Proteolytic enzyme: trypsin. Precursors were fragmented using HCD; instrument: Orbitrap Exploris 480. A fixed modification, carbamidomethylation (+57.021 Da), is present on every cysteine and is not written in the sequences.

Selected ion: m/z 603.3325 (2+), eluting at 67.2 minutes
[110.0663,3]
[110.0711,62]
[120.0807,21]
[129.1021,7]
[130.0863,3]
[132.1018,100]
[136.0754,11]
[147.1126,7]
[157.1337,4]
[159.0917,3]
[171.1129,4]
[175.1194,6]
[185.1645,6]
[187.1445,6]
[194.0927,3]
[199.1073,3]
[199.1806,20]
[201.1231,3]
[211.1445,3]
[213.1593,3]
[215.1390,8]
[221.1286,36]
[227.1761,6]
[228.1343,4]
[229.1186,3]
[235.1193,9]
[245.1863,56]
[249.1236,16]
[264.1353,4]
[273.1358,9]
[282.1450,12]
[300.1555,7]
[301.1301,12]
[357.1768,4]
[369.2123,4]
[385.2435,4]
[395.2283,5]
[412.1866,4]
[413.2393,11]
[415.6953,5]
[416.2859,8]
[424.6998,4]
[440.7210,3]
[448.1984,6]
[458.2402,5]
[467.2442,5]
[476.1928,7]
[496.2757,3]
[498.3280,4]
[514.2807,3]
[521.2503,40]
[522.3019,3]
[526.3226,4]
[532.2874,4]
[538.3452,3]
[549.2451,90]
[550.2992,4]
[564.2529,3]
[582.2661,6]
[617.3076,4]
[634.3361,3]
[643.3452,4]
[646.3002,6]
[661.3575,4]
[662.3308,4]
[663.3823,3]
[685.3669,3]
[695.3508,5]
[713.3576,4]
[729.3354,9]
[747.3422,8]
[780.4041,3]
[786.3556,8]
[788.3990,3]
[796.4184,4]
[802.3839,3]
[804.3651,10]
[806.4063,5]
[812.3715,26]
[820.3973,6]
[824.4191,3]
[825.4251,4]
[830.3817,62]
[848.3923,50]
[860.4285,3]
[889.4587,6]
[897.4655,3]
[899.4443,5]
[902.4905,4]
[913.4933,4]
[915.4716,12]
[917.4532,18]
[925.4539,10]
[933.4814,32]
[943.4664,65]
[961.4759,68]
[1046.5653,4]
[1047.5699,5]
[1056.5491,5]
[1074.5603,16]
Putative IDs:
* TFYHPTTLLI (99%)
Modifications: none; Calculated monoisotopic mass: 1204.6492 Da; Mass error: +1.0 ppm; Observed mass: 1204.650 Da; Cleavage: one end was not made by the enzyme; Order not shown by the fragments: T1-F2
Assignments: 132.1018 is y1; 549.2451 is b4; 961.4759 is b8; 943.4664 is b8-H2O; 830.3817 is b7-H2O; 110.0711 is H immonium; 245.1863 is y2; 848.3923 is b7; 521.2503 is a4; 221.1286 is a2; 933.4814 is a8; 120.0807 is F immonium; 1074.5603 is b9; 249.1236 is b2; 301.1301 is int YH; 282.1450 is int PTT-H2O; 413.2393 is int PTTL; 136.0754 is Y immonium; 273.1358 is int YH-CO; 235.1193 is int HP; 729.3354 is b6-H2O; 215.1390 is int TL; 747.3422 is b6; 300.1555 is int PTT; 646.3002 is b5; 448.1984 is int FYH; 820.3973 is a7; 227.1761 is y2-H2O; 187.1445 is int TL-CO; 415.6953 is b7-H2O 2+; 1056.5491 is b9-H2O; 171.1129 is int PT-CO; 424.6998 is b7 2+; 526.3226 is int PTTLL; 412.1866 is b3; 1046.5653 is a9; 199.1073 is int PT